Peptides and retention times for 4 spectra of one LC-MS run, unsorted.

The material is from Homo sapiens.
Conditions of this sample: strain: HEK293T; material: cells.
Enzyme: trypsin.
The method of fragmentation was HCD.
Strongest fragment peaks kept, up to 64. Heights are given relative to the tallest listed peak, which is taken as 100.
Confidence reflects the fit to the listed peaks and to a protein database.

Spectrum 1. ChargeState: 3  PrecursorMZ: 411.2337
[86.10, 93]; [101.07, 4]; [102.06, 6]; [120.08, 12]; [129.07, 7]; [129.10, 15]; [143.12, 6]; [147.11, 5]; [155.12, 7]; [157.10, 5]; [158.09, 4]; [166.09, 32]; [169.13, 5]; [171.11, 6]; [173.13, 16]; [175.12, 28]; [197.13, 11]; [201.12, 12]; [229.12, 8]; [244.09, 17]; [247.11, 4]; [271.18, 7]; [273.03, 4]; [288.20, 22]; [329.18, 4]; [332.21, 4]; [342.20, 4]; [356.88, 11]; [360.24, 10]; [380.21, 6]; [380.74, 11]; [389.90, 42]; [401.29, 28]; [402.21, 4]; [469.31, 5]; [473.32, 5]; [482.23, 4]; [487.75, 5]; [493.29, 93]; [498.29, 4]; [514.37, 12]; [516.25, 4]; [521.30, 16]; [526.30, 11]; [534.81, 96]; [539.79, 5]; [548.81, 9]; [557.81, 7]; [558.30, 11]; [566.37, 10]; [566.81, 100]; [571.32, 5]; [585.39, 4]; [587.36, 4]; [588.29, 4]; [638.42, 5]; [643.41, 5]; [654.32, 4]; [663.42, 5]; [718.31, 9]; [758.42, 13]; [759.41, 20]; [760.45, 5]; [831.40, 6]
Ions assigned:
y9(2+): 566.81
y9-CH4SO(2+): 534.81
imm L/I: 86.10
y8(2+): 493.29
parent-CH4SO(3+): 389.90
y1: 175.12
y3: 401.29
y2: 288.20
y4: 514.37
y9-NH3(2+): 558.30
b6: 718.31
b4-NH3(2+): 229.12
y9-H2O(2+): 557.81
y2-NH3: 271.18
b7: 831.40
imm E: 102.06
y5: 643.41
b2: 247.11
y1-NH3: 158.09
b6-CH4SO: 654.32
Peptide: VM[+15.9949]ARDELILR
Probability: 99%
Competing matches: -
Elution time: 57.2 minutes

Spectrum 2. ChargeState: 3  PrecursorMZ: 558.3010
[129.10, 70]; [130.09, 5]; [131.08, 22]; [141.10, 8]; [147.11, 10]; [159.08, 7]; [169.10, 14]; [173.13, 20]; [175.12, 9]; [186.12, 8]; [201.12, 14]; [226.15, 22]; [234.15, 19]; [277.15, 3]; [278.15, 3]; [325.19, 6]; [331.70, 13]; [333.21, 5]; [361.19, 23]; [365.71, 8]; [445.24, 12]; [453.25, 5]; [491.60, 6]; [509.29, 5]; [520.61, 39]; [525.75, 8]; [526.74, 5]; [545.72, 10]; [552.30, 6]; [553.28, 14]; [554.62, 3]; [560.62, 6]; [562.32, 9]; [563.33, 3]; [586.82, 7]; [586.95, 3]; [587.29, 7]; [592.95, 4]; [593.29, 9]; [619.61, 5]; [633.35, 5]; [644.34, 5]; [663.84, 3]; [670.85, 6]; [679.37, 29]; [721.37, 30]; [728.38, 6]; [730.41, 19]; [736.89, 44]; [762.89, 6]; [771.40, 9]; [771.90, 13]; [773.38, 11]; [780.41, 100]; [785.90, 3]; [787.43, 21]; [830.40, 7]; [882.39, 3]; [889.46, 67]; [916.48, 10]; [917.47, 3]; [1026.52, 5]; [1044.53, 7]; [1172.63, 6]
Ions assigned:
y15(2+): 780.41
y1-H2O: 129.10
y14(2+): 736.89
y15(3+): 520.61
y13(2+): 679.37
y8: 787.43
a2: 173.13
y7: 730.41
y2: 234.15
b2: 201.12
int(PA): 169.10
y15-NH3(2+): 771.90
y9: 916.48
y1: 147.11
y15-H2O(2+): 771.40
y5: 562.32
int(GK): 186.12
int(PA-CO): 141.10
y7(2+): 365.71
y10: 1044.53
y11(2+): 586.82
y14(3+): 491.60
y14-NH3(2+): 728.38
parent-H2O(3+): 552.30
y11: 1172.63
y3: 333.21
y6: 633.35
y13(3+): 453.25
y10-H2O: 1026.52
y1-NH3: 130.09
Peptide: ISDGKKQEGPATQVSK
Probability: 99%
Competing matches: -
Elution time: 15.5 minutes

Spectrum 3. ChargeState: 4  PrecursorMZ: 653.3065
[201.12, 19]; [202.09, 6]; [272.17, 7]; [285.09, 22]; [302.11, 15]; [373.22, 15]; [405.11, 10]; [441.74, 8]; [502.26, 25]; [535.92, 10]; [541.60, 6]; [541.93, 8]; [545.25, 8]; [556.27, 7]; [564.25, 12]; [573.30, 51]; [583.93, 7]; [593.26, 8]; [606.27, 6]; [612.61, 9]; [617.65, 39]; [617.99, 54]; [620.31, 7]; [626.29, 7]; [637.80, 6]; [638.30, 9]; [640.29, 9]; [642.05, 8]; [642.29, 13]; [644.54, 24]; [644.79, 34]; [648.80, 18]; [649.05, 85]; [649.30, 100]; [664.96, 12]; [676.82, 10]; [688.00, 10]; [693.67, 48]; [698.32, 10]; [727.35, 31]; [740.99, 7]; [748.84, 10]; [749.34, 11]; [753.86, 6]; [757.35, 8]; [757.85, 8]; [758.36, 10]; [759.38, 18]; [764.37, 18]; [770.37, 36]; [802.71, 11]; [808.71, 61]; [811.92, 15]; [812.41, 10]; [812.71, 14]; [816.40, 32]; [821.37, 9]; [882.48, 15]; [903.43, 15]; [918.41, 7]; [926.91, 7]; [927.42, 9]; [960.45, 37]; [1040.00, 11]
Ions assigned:
parent-NH3(4+) 13C: 649.30
parent-NH3(4+): 649.05
y22(3+): 808.71
y5: 573.30
y19(3+): 693.67
y9: 960.45
y21(3+): 770.37
y7: 816.40
y20(3+): 727.35
y4: 502.26
parent-H2O(4+): 648.80
y6: 759.38
y3: 373.22
y8: 903.43
b2: 302.11
y19(2+): 1040.00
b13-NH3(2+) 13C: 749.34
y13(2+): 676.82
b13-NH3(2+): 748.84
y17(2+): 927.42
b6: 757.35
y12(2+): 626.29
y5-NH3: 556.27
y2: 272.17
Peptide: WDETPKTERDTPGHGSGWAETPR
Probability: 99%
Competing matches: -
Elution time: 51.9 minutes

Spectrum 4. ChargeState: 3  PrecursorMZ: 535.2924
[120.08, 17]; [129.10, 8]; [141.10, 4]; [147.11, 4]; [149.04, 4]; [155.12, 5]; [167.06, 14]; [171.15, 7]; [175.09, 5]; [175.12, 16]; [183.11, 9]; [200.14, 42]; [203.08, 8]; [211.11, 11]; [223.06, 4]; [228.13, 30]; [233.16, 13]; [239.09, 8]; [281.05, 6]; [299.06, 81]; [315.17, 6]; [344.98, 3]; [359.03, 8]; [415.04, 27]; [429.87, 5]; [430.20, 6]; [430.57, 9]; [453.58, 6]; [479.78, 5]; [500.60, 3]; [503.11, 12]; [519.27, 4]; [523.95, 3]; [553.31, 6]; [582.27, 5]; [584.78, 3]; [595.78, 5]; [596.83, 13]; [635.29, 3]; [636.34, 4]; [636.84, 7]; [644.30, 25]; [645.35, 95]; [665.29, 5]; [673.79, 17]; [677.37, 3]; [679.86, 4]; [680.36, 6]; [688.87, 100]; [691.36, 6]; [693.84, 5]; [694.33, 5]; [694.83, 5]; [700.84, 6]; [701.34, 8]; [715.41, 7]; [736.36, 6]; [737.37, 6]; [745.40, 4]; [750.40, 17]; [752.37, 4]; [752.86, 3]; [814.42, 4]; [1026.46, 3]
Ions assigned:
y13(2+): 688.87
y12(2+): 645.35
a2: 200.14
b2: 228.13
imm F: 120.08
y1: 175.12
y11(2+): 596.83
b2-NH3: 211.11
y12(3+): 430.57
y7: 715.41
y12-NH3(2+): 636.84
y10(2+): 553.31
b3: 315.17
y13-NH3(2+): 680.36
y9(2+): 479.78
b13(2+): 679.86
y12-H2O(2+): 636.34
y14(2+): 745.40
Peptide: NLSPSFSRPASTIAR
Probability: 99%
Competing matches: -
Elution time: 66.6 minutes